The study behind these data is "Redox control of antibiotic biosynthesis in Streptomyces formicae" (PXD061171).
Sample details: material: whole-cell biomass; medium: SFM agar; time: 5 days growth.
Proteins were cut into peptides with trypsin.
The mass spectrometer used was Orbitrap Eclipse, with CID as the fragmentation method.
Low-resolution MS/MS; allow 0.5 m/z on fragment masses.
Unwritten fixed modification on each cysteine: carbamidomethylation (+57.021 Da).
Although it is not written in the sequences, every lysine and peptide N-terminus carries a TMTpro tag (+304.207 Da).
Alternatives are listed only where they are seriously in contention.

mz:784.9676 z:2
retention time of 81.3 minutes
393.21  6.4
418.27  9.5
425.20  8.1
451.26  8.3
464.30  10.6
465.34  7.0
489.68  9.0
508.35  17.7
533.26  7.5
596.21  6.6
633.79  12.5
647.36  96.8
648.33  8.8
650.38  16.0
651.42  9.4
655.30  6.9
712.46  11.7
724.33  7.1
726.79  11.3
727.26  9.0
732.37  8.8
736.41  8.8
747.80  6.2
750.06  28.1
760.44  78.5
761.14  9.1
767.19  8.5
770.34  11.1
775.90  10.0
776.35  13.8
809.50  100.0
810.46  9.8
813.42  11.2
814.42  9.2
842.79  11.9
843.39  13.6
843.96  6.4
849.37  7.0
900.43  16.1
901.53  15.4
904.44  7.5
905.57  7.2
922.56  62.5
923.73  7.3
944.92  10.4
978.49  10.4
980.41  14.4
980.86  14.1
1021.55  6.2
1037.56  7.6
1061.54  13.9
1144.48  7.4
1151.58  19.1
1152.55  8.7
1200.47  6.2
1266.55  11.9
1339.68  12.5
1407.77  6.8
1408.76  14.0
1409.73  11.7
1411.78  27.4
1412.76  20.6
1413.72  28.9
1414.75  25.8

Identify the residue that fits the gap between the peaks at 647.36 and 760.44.
Observed difference: 113.08. Matching residue: leucine or isoleucine (L/I). Residue mass: 113.08.

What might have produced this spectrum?
- LNDLPGFGK (prob. 99%)

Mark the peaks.
809.50: y5; 647.36: b3; 760.44: b4; 922.56: y6; 1151.58: y8; 508.35: y2; 1061.54: b7; 712.46: y4; 775.90: precursor-H2O++; 810.46: y5 isotope; 418.27: b1; 648.33: b3 isotope; 1152.55: y8 isotope; 451.26: y1; 1037.56: y7; 923.73: y6 isotope; 655.30: y3

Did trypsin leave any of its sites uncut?
None were missed.

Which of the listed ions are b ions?
b1, b3, b4 and b7.

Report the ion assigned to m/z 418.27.
m/z 418.27 = b1; the first residue (L), charge 1+.

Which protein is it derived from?
HhH-GPD domain-containing protein (KY5_3917c, A0A291QBV4), residues 121 to 129.